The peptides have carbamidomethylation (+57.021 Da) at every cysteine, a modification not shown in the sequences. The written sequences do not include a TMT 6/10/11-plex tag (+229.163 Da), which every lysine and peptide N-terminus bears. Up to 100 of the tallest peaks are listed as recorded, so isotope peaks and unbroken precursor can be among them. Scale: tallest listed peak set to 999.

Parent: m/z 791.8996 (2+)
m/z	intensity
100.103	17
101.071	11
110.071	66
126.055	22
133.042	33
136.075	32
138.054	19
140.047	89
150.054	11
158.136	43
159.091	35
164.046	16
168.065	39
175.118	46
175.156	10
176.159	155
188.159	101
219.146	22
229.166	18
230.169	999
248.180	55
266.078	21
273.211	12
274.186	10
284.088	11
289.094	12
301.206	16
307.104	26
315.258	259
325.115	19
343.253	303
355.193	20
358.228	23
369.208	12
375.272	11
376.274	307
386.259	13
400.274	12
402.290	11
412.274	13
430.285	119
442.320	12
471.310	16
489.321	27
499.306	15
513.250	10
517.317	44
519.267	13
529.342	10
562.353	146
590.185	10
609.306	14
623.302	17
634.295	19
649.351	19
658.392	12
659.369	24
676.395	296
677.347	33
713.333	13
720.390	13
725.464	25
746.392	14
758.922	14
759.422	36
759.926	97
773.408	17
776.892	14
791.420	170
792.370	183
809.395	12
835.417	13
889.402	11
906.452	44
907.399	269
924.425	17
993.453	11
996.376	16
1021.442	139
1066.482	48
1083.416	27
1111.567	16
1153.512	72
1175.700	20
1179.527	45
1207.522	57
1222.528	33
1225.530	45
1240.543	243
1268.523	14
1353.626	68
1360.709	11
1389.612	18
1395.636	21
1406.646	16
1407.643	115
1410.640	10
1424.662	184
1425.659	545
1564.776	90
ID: ISSCDDNWK (99%)
Modified residues: only the fixed ones; Monoisotopic mass: 1581.7863 Da; Precursor mass error: -1.0 ppm; Matched intensity: 55%; Precursor neutral mass: 1581.785 Da; Stretches of unproven order: none
Peak annotations: 133.042 -> Imm-C(cam) | 159.091 -> Imm-W | 230.169 -> cleaved tag | 315.258 -> a1+ | 343.253 -> b1+ | 376.274 -> y1+ | 402.290 -> a2+ | 412.274 -> b2-H2O+ | 430.285 -> b2+ | 489.321 -> a3+ | 499.306 -> b3-H2O+ | 517.317 -> b3+ | 562.353 -> y2+ | 649.351 -> a4+ | 659.369 -> y3-NH3+ | 676.395 -> y3+ | 677.347 -> b4+ | 773.408 -> y4-H2O+ | 906.452 -> y5+ | 907.399 -> b6+ | 993.453 -> a7+ | 1021.442 -> b7+ | 1066.482 -> y6+ | 1153.512 -> y7+ | 1179.527 -> a8+ | 1207.522 -> b8+ | 1222.528 -> y8-H2O+ | 1240.543 -> y8+

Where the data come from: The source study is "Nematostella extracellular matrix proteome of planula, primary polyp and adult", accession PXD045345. The sample comes from Nematostella vectensis. Protease: trypsin. Measurements were performed with Q Exactive as the instrument.